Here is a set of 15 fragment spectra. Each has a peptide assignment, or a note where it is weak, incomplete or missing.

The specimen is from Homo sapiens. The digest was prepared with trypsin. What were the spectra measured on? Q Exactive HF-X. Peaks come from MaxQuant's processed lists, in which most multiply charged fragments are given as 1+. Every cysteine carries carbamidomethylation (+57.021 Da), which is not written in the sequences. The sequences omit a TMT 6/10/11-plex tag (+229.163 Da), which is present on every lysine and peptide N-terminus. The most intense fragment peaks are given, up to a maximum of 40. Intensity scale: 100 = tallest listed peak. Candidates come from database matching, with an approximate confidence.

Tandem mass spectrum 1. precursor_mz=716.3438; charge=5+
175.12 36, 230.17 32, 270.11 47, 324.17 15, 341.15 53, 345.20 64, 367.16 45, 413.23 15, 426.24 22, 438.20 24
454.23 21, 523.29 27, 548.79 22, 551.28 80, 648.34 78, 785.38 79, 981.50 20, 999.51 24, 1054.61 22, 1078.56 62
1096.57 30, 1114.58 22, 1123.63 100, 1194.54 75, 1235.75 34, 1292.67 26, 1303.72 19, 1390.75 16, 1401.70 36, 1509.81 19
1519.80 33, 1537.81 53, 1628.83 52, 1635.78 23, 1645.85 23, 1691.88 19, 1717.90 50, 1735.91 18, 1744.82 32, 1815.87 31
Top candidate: N[Deamidated]S[Phospho]QKHSPTSEPTPPGDALPPVS[Phospho]SPHTHR
How sure: probable
Peak assignments:
175.12 36 y1, 230.17 32 whole tag, 270.11 47 internal PGD, 324.17 15 y5++, 341.15 53 internal PGDA, 345.20 64 b1, 367.16 45 internal PPGD, 413.23 15 y3, 426.24 22 none, 438.20 24 internal PPGDA
454.23 21 internal PGDAL, 523.29 27 none, 548.79 22 y10-H3PO4++, 551.28 80 internal PPGDAL, 648.34 78 none, 785.38 79 none, 981.50 20 none, 999.51 24 y9-H3PO4, 1054.61 22 none, 1078.56 62 none
1096.57 30 y10-H3PO4, 1114.58 22 none, 1123.63 100 b6-H3PO4, 1194.54 75 y10, 1235.75 34 none, 1292.67 26 none, 1303.72 19 none, 1390.75 16 none, 1401.70 36 b8-H2O, 1509.81 19 none
1519.80 33 none, 1537.81 53 b10-H3PO4, 1628.83 52 none, 1635.78 23 b10, 1645.85 23 none, 1691.88 19 none, 1717.90 50 none, 1735.91 18 b12-H3PO4, 1744.82 32 y16, 1815.87 31 b12-H2O

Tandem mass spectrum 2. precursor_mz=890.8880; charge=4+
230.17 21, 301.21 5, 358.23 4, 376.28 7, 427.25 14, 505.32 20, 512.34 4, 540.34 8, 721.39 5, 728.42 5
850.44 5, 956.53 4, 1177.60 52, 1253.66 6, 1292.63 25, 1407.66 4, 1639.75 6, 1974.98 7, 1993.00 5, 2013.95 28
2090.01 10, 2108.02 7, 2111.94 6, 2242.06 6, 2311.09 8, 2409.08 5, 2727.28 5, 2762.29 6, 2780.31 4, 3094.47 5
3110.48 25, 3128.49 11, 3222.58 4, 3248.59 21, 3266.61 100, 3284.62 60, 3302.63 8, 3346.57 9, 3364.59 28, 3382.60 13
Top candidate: AGS[Phospho]ISTLDS[Phospho]LDFARYS[Phospho]DDGNRETDEK
How sure: probable
Peak assignments:
230.17 21 whole tag, 301.21 5 b1, 358.23 4 b2, 376.28 7 y1, 427.25 14 b3-H3PO4, 505.32 20 y2, 512.34 4 none, 540.34 8 b4-H3PO4, 721.39 5 y4, 728.42 5 b6-H3PO4
850.44 5 y5, 956.53 4 b8-H3PO4, 1177.60 52 y8, 1253.66 6 none, 1292.63 25 y9, 1407.66 4 y10, 1639.75 6 y12-H3PO4, 1974.98 7 none, 1993.00 5 none, 2013.95 28 y15-H3PO4
2090.01 10 none, 2108.02 7 none, 2111.94 6 y15, 2242.06 6 y17-H3PO4, 2311.09 8 none, 2409.08 5 none, 2727.28 5 none, 2762.29 6 none, 2780.31 4 none, 3094.47 5 none
3110.48 25 none, 3128.49 11 none, 3222.58 4 none, 3248.59 21 none, 3266.61 100 none, 3284.62 60 none, 3302.63 8 none, 3346.57 9 none, 3364.59 28 none, 3382.60 13 none

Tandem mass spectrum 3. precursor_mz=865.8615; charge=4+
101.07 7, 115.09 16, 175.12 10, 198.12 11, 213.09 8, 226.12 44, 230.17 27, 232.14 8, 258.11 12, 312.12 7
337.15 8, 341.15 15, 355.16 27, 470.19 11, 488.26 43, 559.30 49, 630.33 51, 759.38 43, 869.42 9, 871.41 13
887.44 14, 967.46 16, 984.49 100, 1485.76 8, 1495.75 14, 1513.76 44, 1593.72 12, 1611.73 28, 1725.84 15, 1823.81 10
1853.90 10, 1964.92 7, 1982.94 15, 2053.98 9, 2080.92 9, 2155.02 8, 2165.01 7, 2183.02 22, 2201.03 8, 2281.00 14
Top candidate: no reliable match

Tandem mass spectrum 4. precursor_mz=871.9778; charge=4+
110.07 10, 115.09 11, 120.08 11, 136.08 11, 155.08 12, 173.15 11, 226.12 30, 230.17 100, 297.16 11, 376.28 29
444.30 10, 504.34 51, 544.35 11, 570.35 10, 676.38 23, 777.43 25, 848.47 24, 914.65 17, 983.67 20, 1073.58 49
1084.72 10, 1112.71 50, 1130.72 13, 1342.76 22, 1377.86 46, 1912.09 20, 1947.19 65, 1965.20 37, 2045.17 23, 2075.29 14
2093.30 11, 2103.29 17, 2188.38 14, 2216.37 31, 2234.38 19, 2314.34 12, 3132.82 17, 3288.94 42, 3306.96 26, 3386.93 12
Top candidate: TLIKS[Phospho]EPVS[Phospho]PKN[Deamidated]GVLPQATGDQK
How sure: probable
Peak assignments:
110.07 10 none, 115.09 11 none, 120.08 11 none, 136.08 11 none, 155.08 12 none, 173.15 11 none, 226.12 30 none, 230.17 100 whole tag, 297.16 11 internal PQA, 376.28 29 y1
444.30 10 b2, 504.34 51 y2, 544.35 11 none, 570.35 10 internal PKN[Deamidated], 676.38 23 y4, 777.43 25 y5, 848.47 24 y6, 914.65 17 b4, 983.67 20 b5-H3PO4, 1073.58 49 y8
1084.72 10 none, 1112.71 50 b6-H3PO4, 1130.72 13 none, 1342.76 22 y11, 1377.86 46 none, 1912.09 20 y14, 1947.19 65 none, 1965.20 37 none, 2045.17 23 b12-H3PO4, 2075.29 14 none
2093.30 11 none, 2103.29 17 none, 2188.38 14 none, 2216.37 31 none, 2234.38 19 none, 2314.34 12 b15-H3PO4, 3132.82 17 none, 3288.94 42 none, 3306.96 26 none, 3386.93 12 none

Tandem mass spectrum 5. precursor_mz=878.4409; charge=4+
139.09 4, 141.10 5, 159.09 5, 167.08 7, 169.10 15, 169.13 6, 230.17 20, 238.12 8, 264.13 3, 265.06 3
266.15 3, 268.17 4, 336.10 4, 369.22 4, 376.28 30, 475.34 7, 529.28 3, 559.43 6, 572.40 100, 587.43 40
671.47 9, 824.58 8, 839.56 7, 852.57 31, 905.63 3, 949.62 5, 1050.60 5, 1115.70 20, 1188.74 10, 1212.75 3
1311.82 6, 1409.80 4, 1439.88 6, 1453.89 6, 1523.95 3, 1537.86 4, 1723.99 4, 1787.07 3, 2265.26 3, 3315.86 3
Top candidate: KPPAPPS[Phospho]PVQSQS[Phospho]PSTNWS[Phospho]PAVPVK
How sure: outside chance
Other candidates: KPPAPPS[Phospho]PVQS[Phospho]QSPSTNWS[Phospho]PAVPVK, outside chance; KPPAPPS[Phospho]PVQS[Phospho]QS[Phospho]PSTNWSPAVPVK, outside chance; KPPAPPS[Phospho]PVQSQSPS[Phospho]TNWS[Phospho]PAVPVK, outside chance
Too few site-determining ions to place the modification firmly.
Peak assignments for the leading candidate:
139.09 4 none, 141.10 5 internal PA-CO, 159.09 5 immonium W, 167.08 7 none, 169.10 15 internal PA, 169.13 6 none, 230.17 20 whole tag, 238.12 8 none, 264.13 3 none, 265.06 3 internal PS[Phospho]
266.15 3 internal PPA, 268.17 4 internal PAV, 336.10 4 internal S[Phospho]PA, 369.22 4 none, 376.28 30 y1, 475.34 7 y2, 529.28 3 none, 559.43 6 a1, 572.40 100 y3, 587.43 40 b1
671.47 9 y4, 824.58 8 a4, 839.56 7 y6, 852.57 31 b4, 905.63 3 none, 949.62 5 b5, 1050.60 5 none, 1115.70 20 b7-H3PO4, 1188.74 10 none, 1212.75 3 b8-H3PO4
1311.82 6 b9-H3PO4, 1409.80 4 b9, 1439.88 6 b10-H3PO4, 1453.89 6 none, 1523.95 3 none, 1537.86 4 b10, 1723.99 4 none, 1787.07 3 none, 2265.26 3 none, 3315.86 3 none

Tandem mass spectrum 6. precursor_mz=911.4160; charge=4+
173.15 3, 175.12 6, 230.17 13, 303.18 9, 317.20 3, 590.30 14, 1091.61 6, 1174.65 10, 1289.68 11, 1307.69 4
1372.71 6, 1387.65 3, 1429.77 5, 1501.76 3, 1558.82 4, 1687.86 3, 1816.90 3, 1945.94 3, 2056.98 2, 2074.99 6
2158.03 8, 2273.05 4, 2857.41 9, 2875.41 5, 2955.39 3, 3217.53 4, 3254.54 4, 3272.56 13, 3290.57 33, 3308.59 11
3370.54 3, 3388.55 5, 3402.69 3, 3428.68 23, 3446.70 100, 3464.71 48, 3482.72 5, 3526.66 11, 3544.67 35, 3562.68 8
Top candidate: SAS[Phospho]N[Deamidated]GS[Phospho]KTDTEEEEEQQQQQKEQR
How sure: outside chance
Other candidates: SAS[Phospho]NGSKTDT[Phospho]EEEEEQQQQQKEQR via the M+1 peak, outside chance; SASNGS[Phospho]KTDT[Phospho]EEEEEQQQQQKEQR via the M+1 peak, outside chance; SASNGSKT[Phospho]DT[Phospho]EEEEEQQQQQKEQR via the M+1 peak, outside chance
Peak assignments for the leading candidate:
173.15 3 none, 175.12 6 y1, 230.17 13 whole tag, 303.18 9 y2, 317.20 3 b1, 590.30 14 none, 1091.61 6 none, 1174.65 10 none, 1289.68 11 none, 1307.69 4 none
1372.71 6 none, 1387.65 3 none, 1429.77 5 y9, 1501.76 3 none, 1558.82 4 y10, 1687.86 3 y11, 1816.90 3 y12, 1945.94 3 y13, 2056.98 2 y14-H2O, 2074.99 6 y14
2158.03 8 y15-H2O, 2273.05 4 y16-H2O, 2857.41 9 none, 2875.41 5 y20-H3PO4, 2955.39 3 y20-H2O, 3217.53 4 none, 3254.54 4 none, 3272.56 13 none, 3290.57 33 none, 3308.59 11 none
3370.54 3 b23-H3PO4, 3388.55 5 none, 3402.69 3 none, 3428.68 23 none, 3446.70 100 none, 3464.71 48 none, 3482.72 5 none, 3526.66 11 none, 3544.67 35 none, 3562.68 8 none

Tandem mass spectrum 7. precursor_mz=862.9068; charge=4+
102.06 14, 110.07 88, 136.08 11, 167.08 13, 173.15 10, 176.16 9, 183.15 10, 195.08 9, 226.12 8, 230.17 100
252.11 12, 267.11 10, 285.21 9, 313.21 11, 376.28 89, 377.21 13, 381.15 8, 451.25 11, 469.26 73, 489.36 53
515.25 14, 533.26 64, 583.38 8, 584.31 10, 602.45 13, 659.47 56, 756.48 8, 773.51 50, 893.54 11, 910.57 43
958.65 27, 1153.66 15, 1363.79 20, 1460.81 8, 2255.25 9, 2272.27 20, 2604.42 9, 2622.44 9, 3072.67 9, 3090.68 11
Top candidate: M[Oxidation]SS[Phospho]PPSS[Phospho]PQKCPS[Phospho]PINEHNGLIK
How sure: favoured
Other candidates: M[Oxidation]S[Phospho]SPPSS[Phospho]PQKCPS[Phospho]PINEHNGLIK, outside chance; M[Oxidation]SS[Phospho]PPS[Phospho]SPQKCPS[Phospho]PINEHNGLIK, outside chance; M[Oxidation]SS[Phospho]PPS[Phospho]S[Phospho]PQKCPSPINEHNGLIK, outside chance
Too few site-determining ions to place the modification firmly.
Peak assignments for the leading candidate:
102.06 14 immonium E, 110.07 88 immonium H, 136.08 11 none, 167.08 13 none, 173.15 10 none, 176.16 9 none, 183.15 10 none, 195.08 9 none, 226.12 8 internal PQ, 230.17 100 whole tag
252.11 12 internal HN, 267.11 10 internal EH, 285.21 9 none, 313.21 11 none, 376.28 89 y1, 377.21 13 b1, 381.15 8 internal NEH, 451.25 11 none, 469.26 73 none, 489.36 53 y2
515.25 14 none, 533.26 64 b3-H3PO4, 583.38 8 internal PQK, 584.31 10 none, 602.45 13 y3, 659.47 56 y4, 756.48 8 y5-NH3, 773.51 50 y5, 893.54 11 y6-NH3, 910.57 43 y6
958.65 27 none, 1153.66 15 y8, 1363.79 20 y10, 1460.81 8 none, 2255.25 9 none, 2272.27 20 y16-H3PO4, 2604.42 9 none, 2622.44 9 none, 3072.67 9 none, 3090.68 11 none

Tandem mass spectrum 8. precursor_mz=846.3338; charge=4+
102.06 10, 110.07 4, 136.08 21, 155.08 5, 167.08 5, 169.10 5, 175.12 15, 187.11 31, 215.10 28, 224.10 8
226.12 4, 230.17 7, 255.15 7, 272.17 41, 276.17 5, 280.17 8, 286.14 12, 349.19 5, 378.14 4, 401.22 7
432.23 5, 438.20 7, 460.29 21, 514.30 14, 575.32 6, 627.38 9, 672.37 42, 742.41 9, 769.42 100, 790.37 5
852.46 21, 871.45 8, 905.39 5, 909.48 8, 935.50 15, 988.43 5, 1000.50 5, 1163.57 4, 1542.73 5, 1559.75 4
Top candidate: M[Oxidation]QS[Phospho]SEDTEAGPAYS[Phospho]DEDYEEDIIEPR via the M+1 peak
How sure: outside chance
Other candidates: M[Oxidation]QSS[Phospho]EDTEAGPAYS[Phospho]DEDYEEDIIEPR via the M+1 peak, outside chance; M[Oxidation]QS[Phospho]SEDT[Phospho]EAGPAYSDEDYEEDIIEPR via the M+1 peak, outside chance; M[Oxidation]QS[Phospho]SEDTEAGPAY[Phospho]SDEDYEEDIIEPR via the M+1 peak, outside chance
Too few site-determining ions to place the modification firmly.
Peak assignments for the leading candidate:
102.06 10 immonium E, 110.07 4 none, 136.08 21 immonium Y, 155.08 5 none, 167.08 5 none, 169.10 5 none, 175.12 15 y1, 187.11 31 none, 215.10 28 none, 224.10 8 none
226.12 4 internal AGP, 230.17 7 whole tag, 255.15 7 y2-NH3, 272.17 41 y2, 276.17 5 none, 280.17 8 none, 286.14 12 none, 349.19 5 none, 378.14 4 none, 401.22 7 y3
432.23 5 none, 438.20 7 none, 460.29 21 none, 514.30 14 y4, 575.32 6 none, 627.38 9 y5, 672.37 42 none, 742.41 9 y6, 769.42 100 none, 790.37 5 b5-H3PO4
852.46 21 none, 871.45 8 y7, 905.39 5 b6-H3PO4, 909.48 8 none, 935.50 15 none, 988.43 5 none, 1000.50 5 y8, 1163.57 4 y9, 1542.73 5 none, 1559.75 4 none

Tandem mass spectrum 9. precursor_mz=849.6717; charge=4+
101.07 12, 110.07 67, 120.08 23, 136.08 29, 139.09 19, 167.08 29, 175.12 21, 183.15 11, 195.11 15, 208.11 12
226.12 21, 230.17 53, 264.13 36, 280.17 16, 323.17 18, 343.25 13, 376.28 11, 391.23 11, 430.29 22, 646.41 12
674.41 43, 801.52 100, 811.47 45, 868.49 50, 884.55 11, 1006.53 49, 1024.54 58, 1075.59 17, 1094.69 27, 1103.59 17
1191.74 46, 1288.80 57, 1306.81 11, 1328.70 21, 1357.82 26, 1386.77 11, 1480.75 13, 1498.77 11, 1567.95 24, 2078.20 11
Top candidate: LSPFHGSS[Phospho]PPQSTPLS[Phospho]PPPLT[Phospho]PKATR
How sure: uncertain
Other candidates: LSPFHGSS[Phospho]PPQST[Phospho]PLSPPPLT[Phospho]PKATR, outside chance; LSPFHGSS[Phospho]PPQS[Phospho]TPLSPPPLT[Phospho]PKATR, outside chance; LSPFHGS[Phospho]SPPQSTPLS[Phospho]PPPLT[Phospho]PKATR, outside chance
Too few site-determining ions to place the modification firmly.
Peak assignments for the leading candidate:
101.07 12 immonium Q, 110.07 67 immonium H, 120.08 23 immonium F, 136.08 29 none, 139.09 19 none, 167.08 29 none, 175.12 21 y1, 183.15 11 none, 195.11 15 internal PP, 208.11 12 none
226.12 21 internal PQ, 230.17 53 whole tag, 264.13 36 none, 280.17 16 none, 323.17 18 internal PPQ, 343.25 13 b1, 376.28 11 none, 391.23 11 none, 430.29 22 b2, 646.41 12 a4
674.41 43 b4, 801.52 100 y5, 811.47 45 b5, 868.49 50 b6, 884.55 11 y6-H3PO4, 1006.53 49 none, 1024.54 58 b8-H3PO4, 1075.59 17 none, 1094.69 27 y8-H3PO4, 1103.59 17 none
1191.74 46 y9-H3PO4, 1288.80 57 y10-H3PO4, 1306.81 11 none, 1328.70 21 none, 1357.82 26 none, 1386.77 11 y10, 1480.75 13 none, 1498.77 11 none, 1567.95 24 none, 2078.20 11 none

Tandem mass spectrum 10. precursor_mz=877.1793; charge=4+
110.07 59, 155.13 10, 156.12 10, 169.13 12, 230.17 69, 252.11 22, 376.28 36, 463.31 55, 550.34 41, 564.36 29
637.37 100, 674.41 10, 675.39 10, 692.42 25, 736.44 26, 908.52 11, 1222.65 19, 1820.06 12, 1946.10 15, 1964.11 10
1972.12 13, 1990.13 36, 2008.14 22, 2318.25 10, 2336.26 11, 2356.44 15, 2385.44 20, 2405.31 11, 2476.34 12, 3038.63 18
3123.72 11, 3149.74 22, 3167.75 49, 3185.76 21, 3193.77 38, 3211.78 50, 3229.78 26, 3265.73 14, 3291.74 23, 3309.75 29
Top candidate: ERPVQS[Phospho]LKTS[Phospho]RDTS[Phospho]PSSGSAVSSSK
How sure: outside chance
Other candidates: ERPVQS[Phospho]LKT[Phospho]SRDTS[Phospho]PSSGSAVSSSK, outside chance; ERPVQSLKT[Phospho]S[Phospho]RDTS[Phospho]PSSGSAVSSSK, outside chance; ERPVQS[Phospho]LKT[Phospho]S[Phospho]RDTSPSSGSAVSSSK, outside chance
Too few site-determining ions to place the modification firmly.
Peak assignments for the leading candidate:
110.07 59 none, 155.13 10 none, 156.12 10 none, 169.13 12 none, 230.17 69 whole tag, 252.11 22 none, 376.28 36 y1, 463.31 55 y2, 550.34 41 y3, 564.36 29 none
637.37 100 y4, 674.41 10 none, 675.39 10 none, 692.42 25 none, 736.44 26 y5, 908.52 11 b6-H3PO4, 1222.65 19 y11, 1820.06 12 none, 1946.10 15 none, 1964.11 10 none
1972.12 13 none, 1990.13 36 none, 2008.14 22 none, 2318.25 10 none, 2336.26 11 none, 2356.44 15 none, 2385.44 20 none, 2405.31 11 none, 2476.34 12 none, 3038.63 18 none
3123.72 11 none, 3149.74 22 none, 3167.75 49 none, 3185.76 21 none, 3193.77 38 none, 3211.78 50 none, 3229.78 26 none, 3265.73 14 none, 3291.74 23 none, 3309.75 29 none

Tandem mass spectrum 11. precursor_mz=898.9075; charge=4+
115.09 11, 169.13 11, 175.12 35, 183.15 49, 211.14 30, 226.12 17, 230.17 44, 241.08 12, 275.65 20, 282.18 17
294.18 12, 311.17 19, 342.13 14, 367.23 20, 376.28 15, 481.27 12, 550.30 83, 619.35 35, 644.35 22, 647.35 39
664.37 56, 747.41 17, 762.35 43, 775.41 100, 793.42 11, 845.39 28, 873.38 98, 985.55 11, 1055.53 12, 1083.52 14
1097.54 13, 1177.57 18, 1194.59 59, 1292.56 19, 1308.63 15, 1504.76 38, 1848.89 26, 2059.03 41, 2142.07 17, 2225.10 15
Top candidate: HGGS[Phospho]PQPLATT[Phospho]PLSQEPVNPPSEAS[Phospho]PTRDR
How sure: uncertain
Other candidates: HGGS[Phospho]PQPLATT[Phospho]PLSQEPVNPPS[Phospho]EASPTRDR, outside chance; HGGS[Phospho]PQPLAT[Phospho]TPLSQEPVNPPSEAS[Phospho]PTRDR, outside chance
Too few site-determining ions to place the modification firmly.
Peak assignments for the leading candidate:
115.09 11 none, 169.13 11 none, 175.12 35 y1, 183.15 49 internal PL-CO, 211.14 30 internal PL, 226.12 17 internal PQ, 230.17 44 whole tag, 241.08 12 none, 275.65 20 b4-H3PO4++, 282.18 17 internal PLA
294.18 12 none, 311.17 19 internal PVN, 342.13 14 none, 367.23 20 b1, 376.28 15 none, 481.27 12 b3, 550.30 83 b4-H3PO4, 619.35 35 none, 644.35 22 y5, 647.35 39 b5-H3PO4
664.37 56 none, 747.41 17 none, 762.35 43 none, 775.41 100 b6-H3PO4, 793.42 11 none, 845.39 28 a6, 873.38 98 b6, 985.55 11 b8-H3PO4, 1055.53 12 a8, 1083.52 14 b8
1097.54 13 y10-H3PO4, 1177.57 18 none, 1194.59 59 y11-H3PO4, 1292.56 19 y11, 1308.63 15 y12-H3PO4, 1504.76 38 y14-H3PO4, 1848.89 26 y17-H3PO4, 2059.03 41 y19-H3PO4, 2142.07 17 none, 2225.10 15 none

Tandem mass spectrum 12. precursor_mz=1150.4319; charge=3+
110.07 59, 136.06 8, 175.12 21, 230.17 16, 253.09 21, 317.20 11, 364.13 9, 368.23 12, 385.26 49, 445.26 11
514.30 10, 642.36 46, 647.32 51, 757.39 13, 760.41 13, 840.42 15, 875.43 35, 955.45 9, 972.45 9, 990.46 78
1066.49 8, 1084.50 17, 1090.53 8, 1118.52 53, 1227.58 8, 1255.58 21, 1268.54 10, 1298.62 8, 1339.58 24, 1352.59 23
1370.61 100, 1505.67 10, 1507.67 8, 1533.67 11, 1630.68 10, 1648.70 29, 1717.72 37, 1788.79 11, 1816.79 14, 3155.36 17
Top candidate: SQSDLDDQHDYDS[Phospho]VAS[Phospho]DEDT[Phospho]DQEPLR
How sure: probable
Peak assignments:
110.07 59 immonium H, 136.06 8 none, 175.12 21 y1, 230.17 16 whole tag, 253.09 21 internal HD, 317.20 11 b1, 364.13 9 none, 368.23 12 y3-NH3, 385.26 49 y3, 445.26 11 b2
514.30 10 y4, 642.36 46 y5, 647.32 51 b4, 757.39 13 y6, 760.41 13 b5, 840.42 15 y7-H3PO4, 875.43 35 b6, 955.45 9 y8-H3PO4, 972.45 9 b7-H2O, 990.46 78 b7
1066.49 8 none, 1084.50 17 y9-H3PO4, 1090.53 8 a8, 1118.52 53 b8, 1227.58 8 a9, 1255.58 21 b9, 1268.54 10 none, 1298.62 8 none, 1339.58 24 none, 1352.59 23 b10-H2O
1370.61 100 b10, 1505.67 10 a11, 1507.67 8 none, 1533.67 11 b11, 1630.68 10 b12-H2O, 1648.70 29 b12, 1717.72 37 b13-H3PO4, 1788.79 11 none, 1816.79 14 b14-H3PO4, 3155.36 17 none

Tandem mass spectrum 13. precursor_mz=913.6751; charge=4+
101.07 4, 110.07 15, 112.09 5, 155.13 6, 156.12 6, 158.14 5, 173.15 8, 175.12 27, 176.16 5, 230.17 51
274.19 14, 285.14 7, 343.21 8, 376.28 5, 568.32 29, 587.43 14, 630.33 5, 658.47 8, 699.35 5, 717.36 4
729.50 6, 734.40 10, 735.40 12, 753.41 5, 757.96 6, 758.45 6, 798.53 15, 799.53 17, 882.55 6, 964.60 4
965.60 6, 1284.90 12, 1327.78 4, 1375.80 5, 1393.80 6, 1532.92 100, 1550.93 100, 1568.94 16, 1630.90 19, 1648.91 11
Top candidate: AEAESPGGAS[Phospho]ES[Phospho]DQDGGHES[Phospho]PPKKK
How sure: outside chance
Other candidates: AEAES[Phospho]PGGAS[Phospho]ESDQDGGHES[Phospho]PPKKK, outside chance; AEAES[Phospho]PGGASES[Phospho]DQDGGHES[Phospho]PPKKK, outside chance
Too few site-determining ions to place the modification firmly.
Peak assignments for the leading candidate:
101.07 4 immonium Q, 110.07 15 immonium H, 112.09 5 none, 155.13 6 none, 156.12 6 none, 158.14 5 none, 173.15 8 none, 175.12 27 none, 176.16 5 none, 230.17 51 whole tag
274.19 14 none, 285.14 7 none, 343.21 8 none, 376.28 5 y1, 568.32 29 none, 587.43 14 none, 630.33 5 b4, 658.47 8 none, 699.35 5 b5-H2O, 717.36 4 b5
729.50 6 none, 734.40 10 none, 735.40 12 none, 753.41 5 none, 757.96 6 none, 758.45 6 none, 798.53 15 none, 799.53 17 none, 882.55 6 none, 964.60 4 none
965.60 6 none, 1284.90 12 y5, 1327.78 4 none, 1375.80 5 none, 1393.80 6 none, 1532.92 100 none, 1550.93 100 none, 1568.94 16 none, 1630.90 19 none, 1648.91 11 none

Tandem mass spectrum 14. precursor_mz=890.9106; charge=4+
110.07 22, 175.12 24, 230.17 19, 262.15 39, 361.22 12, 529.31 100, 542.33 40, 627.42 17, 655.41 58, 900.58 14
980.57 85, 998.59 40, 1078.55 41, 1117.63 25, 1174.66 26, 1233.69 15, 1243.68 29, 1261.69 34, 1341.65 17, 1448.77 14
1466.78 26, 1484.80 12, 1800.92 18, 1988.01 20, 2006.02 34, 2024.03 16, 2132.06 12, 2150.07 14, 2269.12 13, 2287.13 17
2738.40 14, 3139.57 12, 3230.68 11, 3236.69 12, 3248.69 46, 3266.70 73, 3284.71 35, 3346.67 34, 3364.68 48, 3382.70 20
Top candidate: RSS[Phospho]LPLDHGS[Phospho]PAQENPESEKSS[Phospho]PAVSR
How sure: uncertain
Other candidates: RS[Phospho]SLPLDHGS[Phospho]PAQENPESEKSS[Phospho]PAVSR, outside chance; RSS[Phospho]LPLDHGS[Phospho]PAQENPES[Phospho]EKSSPAVSR, outside chance; RSS[Phospho]LPLDHGS[Phospho]PAQENPESEKS[Phospho]SPAVSR, outside chance
Too few site-determining ions to place the modification firmly.
Peak assignments for the leading candidate:
110.07 22 immonium H, 175.12 24 y1, 230.17 19 whole tag, 262.15 39 y2, 361.22 12 y3, 529.31 100 y5, 542.33 40 b3-H3PO4, 627.42 17 none, 655.41 58 b4-H3PO4, 900.58 14 none
980.57 85 b7-H3PO4, 998.59 40 none, 1078.55 41 b7, 1117.63 25 b8-H3PO4, 1174.66 26 b9-H3PO4, 1233.69 15 none, 1243.68 29 none, 1261.69 34 none, 1341.65 17 b10-H3PO4, 1448.77 14 none
1466.78 26 none, 1484.80 12 y12-H3PO4, 1800.92 18 none, 1988.01 20 none, 2006.02 34 none, 2024.03 16 y17-H3PO4, 2132.06 12 none, 2150.07 14 none, 2269.12 13 none, 2287.13 17 none
2738.40 14 none, 3139.57 12 none, 3230.68 11 none, 3236.69 12 none, 3248.69 46 none, 3266.70 73 none, 3284.71 35 none, 3346.67 34 none, 3364.68 48 none, 3382.70 20 none

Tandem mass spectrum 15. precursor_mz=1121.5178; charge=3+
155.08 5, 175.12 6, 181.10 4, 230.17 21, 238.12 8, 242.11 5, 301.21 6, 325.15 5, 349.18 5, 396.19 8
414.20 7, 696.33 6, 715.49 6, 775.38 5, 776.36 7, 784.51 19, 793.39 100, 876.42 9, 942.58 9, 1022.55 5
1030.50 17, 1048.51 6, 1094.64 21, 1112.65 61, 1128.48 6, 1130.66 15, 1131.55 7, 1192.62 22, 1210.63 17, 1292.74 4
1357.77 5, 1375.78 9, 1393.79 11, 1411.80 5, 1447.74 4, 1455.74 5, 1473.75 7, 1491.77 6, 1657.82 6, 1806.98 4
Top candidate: AGKSGTST[Phospho]PTT[Phospho]PGSTAITPGT[Phospho]PPSYSSR
How sure: favoured
Other candidates: AGKSGTST[Phospho]PT[Phospho]TPGSTAITPGT[Phospho]PPSYSSR, outside chance
Too few site-determining ions to place the modification firmly.
Peak assignments for the leading candidate:
155.08 5 internal PG, 175.12 6 y1, 181.10 4 none, 230.17 21 whole tag, 238.12 8 none, 242.11 5 internal PGS, 301.21 6 b1, 325.15 5 none, 349.18 5 y3, 396.19 8 none
414.20 7 internal PGSTA, 696.33 6 y6, 715.49 6 b3, 775.38 5 y7-H2O, 776.36 7 y7-NH3, 784.51 19 b4-H2O, 793.39 100 y7, 876.42 9 y8-H3PO4, 942.58 9 b6-H2O, 1022.55 5 none
1030.50 17 y10-H3PO4, 1048.51 6 none, 1094.64 21 none, 1112.65 61 none, 1128.48 6 y10, 1130.66 15 b8-H3PO4, 1131.55 7 y11-H3PO4, 1192.62 22 none, 1210.63 17 b8-H2O, 1292.74 4 none
1357.77 5 none, 1375.78 9 none, 1393.79 11 none, 1411.80 5 none, 1447.74 4 none, 1455.74 5 none, 1473.75 7 none, 1491.77 6 none, 1657.82 6 y17-H3PO4, 1806.98 4 none